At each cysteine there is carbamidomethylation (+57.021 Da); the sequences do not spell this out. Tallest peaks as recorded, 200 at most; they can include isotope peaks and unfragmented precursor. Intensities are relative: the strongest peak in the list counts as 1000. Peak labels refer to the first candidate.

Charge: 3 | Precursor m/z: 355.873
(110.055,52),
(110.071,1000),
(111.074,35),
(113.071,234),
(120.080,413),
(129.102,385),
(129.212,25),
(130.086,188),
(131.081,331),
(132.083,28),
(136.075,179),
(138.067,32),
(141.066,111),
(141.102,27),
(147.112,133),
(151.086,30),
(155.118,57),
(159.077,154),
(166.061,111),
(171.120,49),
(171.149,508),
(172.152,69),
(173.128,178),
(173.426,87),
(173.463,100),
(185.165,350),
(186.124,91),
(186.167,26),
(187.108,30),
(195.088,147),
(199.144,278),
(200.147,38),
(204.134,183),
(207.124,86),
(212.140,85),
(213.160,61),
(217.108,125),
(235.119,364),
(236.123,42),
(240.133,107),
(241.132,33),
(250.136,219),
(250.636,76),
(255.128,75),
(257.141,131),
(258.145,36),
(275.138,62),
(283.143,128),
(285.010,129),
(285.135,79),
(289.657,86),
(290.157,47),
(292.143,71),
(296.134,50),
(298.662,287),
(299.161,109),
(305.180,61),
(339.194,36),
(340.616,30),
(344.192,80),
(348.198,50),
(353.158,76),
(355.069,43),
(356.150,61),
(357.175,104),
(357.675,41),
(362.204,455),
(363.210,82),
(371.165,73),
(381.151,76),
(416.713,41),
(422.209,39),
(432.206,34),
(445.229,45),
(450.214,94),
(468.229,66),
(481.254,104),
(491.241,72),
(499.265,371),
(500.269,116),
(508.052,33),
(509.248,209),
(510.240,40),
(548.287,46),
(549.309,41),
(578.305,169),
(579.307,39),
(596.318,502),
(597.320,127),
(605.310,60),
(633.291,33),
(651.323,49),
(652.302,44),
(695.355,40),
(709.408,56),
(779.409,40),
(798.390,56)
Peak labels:
m/z 110.071: H immonium
m/z 111.074: H immonium isotope
m/z 129.102: y1-H2O
m/z 130.086: y1-NH3
m/z 131.081: a2
m/z 132.083: a2 isotope
m/z 141.066: b2-H2O
m/z 147.112: y1
m/z 159.077: b2
m/z 171.149: int. VV-CO
m/z 172.152: int. VV-CO isotope
m/z 185.165: int. VL-CO
m/z 186.124: y2-H2O
m/z 186.167: int. VL-CO isotope
m/z 187.108: y2-NH3
m/z 195.088: int. HG
m/z 199.144: int. VV
m/z 200.147: int. VV isotope
m/z 204.134: y2
m/z 207.124: int. PH-CO
m/z 213.160: int. VL
m/z 235.119: int. PH
m/z 236.123: int. PH isotope
m/z 240.133: b3-H2O
m/z 241.132: y5-H2O^2
m/z 250.136: y5^2
m/z 250.636: y5^2 isotope
m/z 289.657: y6-H2O^2
m/z 290.157: y6-H2O^2 isotope
m/z 292.143: int. PHG
m/z 296.134: int. HGT
m/z 298.662: y6^2
m/z 299.161: y6^2 isotope
m/z 305.180: y3
m/z 344.192: y4-H2O
m/z 353.158: int. HGTG
m/z 362.204: y4
m/z 363.210: y4 isotope
m/z 450.214: int. PHGTG
m/z 481.254: y5-H2O
m/z 499.265: y5
m/z 500.269: y5 isotope
m/z 578.305: y6-H2O
m/z 579.307: y6-H2O isotope
m/z 596.318: y6
m/z 597.320: y6 isotope
m/z 709.408: y7
Rank 1: GTVVLPHGTGK (very high)
Mods: none
Source protein: Large ribosomal subunit protein uL1 (rplA, Q8RHI3)
Protein's organism: Fusobacterium nucleatum
Precursor neutral mass: 1064.597 Da
Order not shown by the fragments: G1-T2

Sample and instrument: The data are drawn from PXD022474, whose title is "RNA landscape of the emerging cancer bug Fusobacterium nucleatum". Species sampled: Fusobacterium nucleatum subsp. nucleatum ATCC 23726. Sample conditions: strain: ATCC 23726. Enzyme used for proteolysis: trypsin. How were the spectra acquired? On Orbitrap Fusion, using HCD.